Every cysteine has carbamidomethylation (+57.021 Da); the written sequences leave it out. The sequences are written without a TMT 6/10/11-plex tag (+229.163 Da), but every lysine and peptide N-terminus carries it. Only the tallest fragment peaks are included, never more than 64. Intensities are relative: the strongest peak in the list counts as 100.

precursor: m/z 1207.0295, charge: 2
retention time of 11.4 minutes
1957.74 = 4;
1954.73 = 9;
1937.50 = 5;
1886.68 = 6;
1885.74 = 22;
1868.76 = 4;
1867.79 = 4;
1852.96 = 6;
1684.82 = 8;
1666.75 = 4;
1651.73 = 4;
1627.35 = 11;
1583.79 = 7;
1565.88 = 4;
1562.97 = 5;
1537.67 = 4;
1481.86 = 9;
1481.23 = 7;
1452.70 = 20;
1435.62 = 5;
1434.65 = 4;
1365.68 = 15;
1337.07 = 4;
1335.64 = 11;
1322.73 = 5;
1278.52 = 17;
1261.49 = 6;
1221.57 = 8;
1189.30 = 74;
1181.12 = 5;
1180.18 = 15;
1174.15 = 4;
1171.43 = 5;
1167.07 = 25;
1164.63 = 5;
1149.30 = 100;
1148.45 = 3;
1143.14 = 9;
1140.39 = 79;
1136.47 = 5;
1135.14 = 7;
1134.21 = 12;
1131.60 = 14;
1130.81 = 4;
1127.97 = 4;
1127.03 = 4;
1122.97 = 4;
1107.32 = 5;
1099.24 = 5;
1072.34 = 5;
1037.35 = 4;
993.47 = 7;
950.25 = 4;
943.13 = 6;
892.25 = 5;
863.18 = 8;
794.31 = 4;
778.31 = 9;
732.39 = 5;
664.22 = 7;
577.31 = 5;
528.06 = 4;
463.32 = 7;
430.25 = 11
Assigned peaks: 463.32 y2 | 577.31 y3 | 664.22 y4 | 778.31 y5 | 993.47 y7 | 1164.63 y9 | 1278.52 y11 | 1365.68 y12 | 1452.70 y13 | 1583.79 y14 | 1684.82 y15 | 1885.74 y18 | 528.06 b2 | 1261.49 y11-NH3 | 1434.65 y13-H2O | 1435.62 y13-NH3 | 1565.88 y14-H2O | 1666.75 y15-H2O | 1867.79 y18-H2O | 1954.73 y19-H3PO4 | 430.25 b2-H3PO4 | 732.39 b6-H3PO4 | 950.25 b8-H3PO4 | 1037.35 b9-H3PO4 | 1322.73 b13-H3PO4 | 1537.67 b15-H3PO4 | 1651.73 b16-H3PO4 | 1852.96 b18-H3PO4 | 1886.68 y18 M+1
Rank 1: MS(+79.97)GGSTMSSGGGNTNNSNSK
Posterior probability: 0.75
Could also be: MSGGS(+79.97)TMSSGGGNTNNSNSK 0.20
Localization is not certain.

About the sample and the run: Biological source: Homo sapiens. Protease for the digest: trypsin. Tandem mass spectra were obtained on Orbitrap Fusion Lumos by means of CID fragmentation. Fragment masses are of low resolution, good to about 0.5 m/z.